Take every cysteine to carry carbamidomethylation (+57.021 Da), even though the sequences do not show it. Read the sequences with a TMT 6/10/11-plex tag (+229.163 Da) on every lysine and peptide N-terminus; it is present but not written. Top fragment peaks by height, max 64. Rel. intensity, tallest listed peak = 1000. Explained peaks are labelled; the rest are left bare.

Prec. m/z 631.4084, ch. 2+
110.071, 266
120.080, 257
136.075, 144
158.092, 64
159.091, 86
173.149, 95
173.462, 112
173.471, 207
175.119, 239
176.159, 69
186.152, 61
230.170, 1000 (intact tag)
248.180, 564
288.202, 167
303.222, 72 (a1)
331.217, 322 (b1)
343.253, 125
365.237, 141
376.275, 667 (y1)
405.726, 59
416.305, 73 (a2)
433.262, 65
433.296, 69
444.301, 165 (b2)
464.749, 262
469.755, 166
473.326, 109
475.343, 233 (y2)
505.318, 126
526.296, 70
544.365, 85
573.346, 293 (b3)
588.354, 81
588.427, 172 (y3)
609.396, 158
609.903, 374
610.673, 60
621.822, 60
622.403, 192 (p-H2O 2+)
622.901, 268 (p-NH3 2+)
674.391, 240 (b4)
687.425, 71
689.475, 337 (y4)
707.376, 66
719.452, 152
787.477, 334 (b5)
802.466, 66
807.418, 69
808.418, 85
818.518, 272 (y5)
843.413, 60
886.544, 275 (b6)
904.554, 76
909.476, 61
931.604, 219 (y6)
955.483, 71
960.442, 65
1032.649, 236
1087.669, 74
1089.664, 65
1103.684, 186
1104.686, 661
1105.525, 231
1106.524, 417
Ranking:
1) TIETLVK (very strong)
Mods: only the fixed ones
Monoisotopic mass: 1260.8059 Da
Backbone bonds with an ion: 6 of 6
Protein's organism: Chaetomium thermophilum
Neutral mass: 1260.802 Da
Stretches of unproven order: none

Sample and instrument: The analysed material came from Thermochaetoides thermophila. The study asks how the thermophilic fungus Chaetomium thermophilum adapts to high temperature. Mycelia grown for 3 days at the minimum, optimum and maximum growth temperatures (30, 50 and 55 °C) were compared by TMT-labelled quantitative proteomics and HILIC-enriched N-glycoproteomics. For digestion, trypsin was used. Measured on Q Exactive Plus (HCD).